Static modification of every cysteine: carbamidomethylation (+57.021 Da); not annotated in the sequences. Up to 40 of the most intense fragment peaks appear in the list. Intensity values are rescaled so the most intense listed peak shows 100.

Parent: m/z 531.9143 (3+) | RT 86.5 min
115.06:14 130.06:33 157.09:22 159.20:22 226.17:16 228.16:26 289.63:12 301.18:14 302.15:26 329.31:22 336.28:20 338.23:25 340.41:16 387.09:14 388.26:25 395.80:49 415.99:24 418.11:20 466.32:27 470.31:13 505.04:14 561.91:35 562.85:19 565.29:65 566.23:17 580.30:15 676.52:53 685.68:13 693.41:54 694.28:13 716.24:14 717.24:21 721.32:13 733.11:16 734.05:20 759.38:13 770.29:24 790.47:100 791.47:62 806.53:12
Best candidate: WMDWNAPQVQYR [almost certain, 99%]
Mods: none | Elemental formula: C73H100N20O19S | Calculated monoisotopic mass: 1592.7194 Da | Precursor error: +1.0 ppm | Species: Homo sapiens | Observed mass: 1592.721 Da | Stretches of unproven order: W1-A6, Y11-R12
Marked peaks:
ion	m/z
Imm-W	159.20
y2	338.23
y6^2	395.80
y3	466.32
y4	565.29
y4 M+1	566.23
y5	693.41
y5 M+1	694.28
y6	790.47
y6 M+1	791.47

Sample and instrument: Sample: Homo sapiens. The protease used was trypsin. Instrument and fragmentation method: Orbitrap Eclipse, HCD. MS2 resolution: low (0.5 m/z tolerance).